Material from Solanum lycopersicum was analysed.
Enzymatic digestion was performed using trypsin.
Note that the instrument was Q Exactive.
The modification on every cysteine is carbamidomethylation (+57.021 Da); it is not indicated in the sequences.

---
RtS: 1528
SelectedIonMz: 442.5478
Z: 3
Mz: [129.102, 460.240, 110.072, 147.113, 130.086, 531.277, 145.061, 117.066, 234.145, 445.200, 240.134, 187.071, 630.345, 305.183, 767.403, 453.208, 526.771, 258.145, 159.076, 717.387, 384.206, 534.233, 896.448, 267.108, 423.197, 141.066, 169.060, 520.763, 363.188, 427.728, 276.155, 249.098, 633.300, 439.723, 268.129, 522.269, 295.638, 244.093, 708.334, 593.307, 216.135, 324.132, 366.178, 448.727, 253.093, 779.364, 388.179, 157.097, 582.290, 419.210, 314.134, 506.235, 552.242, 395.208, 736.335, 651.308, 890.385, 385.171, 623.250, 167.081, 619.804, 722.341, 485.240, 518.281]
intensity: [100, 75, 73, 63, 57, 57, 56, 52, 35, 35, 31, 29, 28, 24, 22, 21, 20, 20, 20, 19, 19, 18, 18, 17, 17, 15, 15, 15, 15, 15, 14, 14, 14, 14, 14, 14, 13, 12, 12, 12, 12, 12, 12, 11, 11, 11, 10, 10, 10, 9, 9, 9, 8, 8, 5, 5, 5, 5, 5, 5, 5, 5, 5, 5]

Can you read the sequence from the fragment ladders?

Since the precursor at m/z 442.5478 has charge 3+, its neutral mass is 1324.622 Da.

Take water plus a proton (19.018) as the start and read the y series from the C-terminus:
y1 147.113: +128.095 = K
y2 276.155: +129.042 = E
y3 363.188: +87.033 = S
y4 460.240: +97.052 = P
y5 531.277: +71.037 = A
y6 630.345: +99.068 = V
y7 767.403: +137.058 = H
y8 896.448: +129.045 = E
Delta mass, final y ion to intact peptide (MH+): 429.18 = a stretch that the mass alone does not identify

These singly charged ions give only part of the sequence: {429.18}EHVAPSEK.

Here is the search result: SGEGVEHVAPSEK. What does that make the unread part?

- SGEGV: calculated 429.186, observed 429.18
The whole peptide comes to 1324.626 Da, against 1324.622 measured.

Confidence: secure
Marked peaks: 147.113: y1 | 276.155: y2 | 363.188: y3 | 460.240: y4 | 531.277: y5 | 630.345: y6 | 767.403: y7 | 384.206: y7(2+) | 896.448: y8 | 448.727: y8(2+) | 526.771: y10(2+) | 619.804: y12(2+) | 145.061: b2 | 129.102: y1-H2O | 130.086: y1-NH3 | 258.145: y2-H2O | 439.723: y8-H2O(2+) | 582.290: y11-H2O(2+) | 117.066: a2 | 157.097: int. GV | 159.076: int. GE-CO | 169.060: int. GE-H2O | 187.071: int. GE | 244.093: int. GEG | 249.098: int. EH-H2O | 267.108: int. EH | 314.134: int. PSE | 366.178: int. VEH | 385.171: int. APSE | 423.197: int. GVEH | 110.072: imm. H